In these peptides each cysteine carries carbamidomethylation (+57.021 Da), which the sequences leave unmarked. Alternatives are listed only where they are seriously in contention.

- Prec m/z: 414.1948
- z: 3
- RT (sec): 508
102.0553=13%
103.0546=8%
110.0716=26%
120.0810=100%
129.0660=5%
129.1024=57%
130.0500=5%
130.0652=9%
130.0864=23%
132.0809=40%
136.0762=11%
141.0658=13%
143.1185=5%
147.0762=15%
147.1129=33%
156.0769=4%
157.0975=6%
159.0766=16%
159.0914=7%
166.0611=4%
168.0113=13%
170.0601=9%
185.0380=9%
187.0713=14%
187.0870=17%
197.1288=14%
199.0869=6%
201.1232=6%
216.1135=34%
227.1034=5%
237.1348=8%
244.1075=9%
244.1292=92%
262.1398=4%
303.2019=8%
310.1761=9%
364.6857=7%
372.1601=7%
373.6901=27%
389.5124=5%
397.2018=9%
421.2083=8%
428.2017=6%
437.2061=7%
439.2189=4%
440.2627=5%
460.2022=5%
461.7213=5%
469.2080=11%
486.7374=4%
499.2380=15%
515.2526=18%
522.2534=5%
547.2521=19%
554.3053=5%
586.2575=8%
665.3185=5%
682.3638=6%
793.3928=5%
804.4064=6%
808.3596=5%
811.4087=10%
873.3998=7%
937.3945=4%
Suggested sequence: GWGEEQNHGVK (almost certain)
Formula: C53H77N17O18 | Precursor mass error: -0.5 ppm | Backbone bonds with an ion: 7 of 10 | Residues whose order the peaks leave open: G1-W2, G3-E4, G9-V10
Labelled peaks: 129.10 (y1-H2O), 216.11 (a2), 147.11 (y1), 110.07 (imm. H), 130.09 (y1-NH3), 499.24 (y9++), 102.06 (imm. E), 811.41 (y7), 244.11 (b2), 397.20 (y7-H2O++), 303.20 (y3), 159.09 (imm. W), 682.36 (y6), 461.72 (y8-H2O++), 440.26 (y4), 554.31 (y5), 793.39 (y7-H2O)

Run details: The biological material was derived from Homo sapiens. Sample details: method: Q Exactive, LC-MS/MS. The enzyme used for digestion was trypsin. Fragmentation: HCD.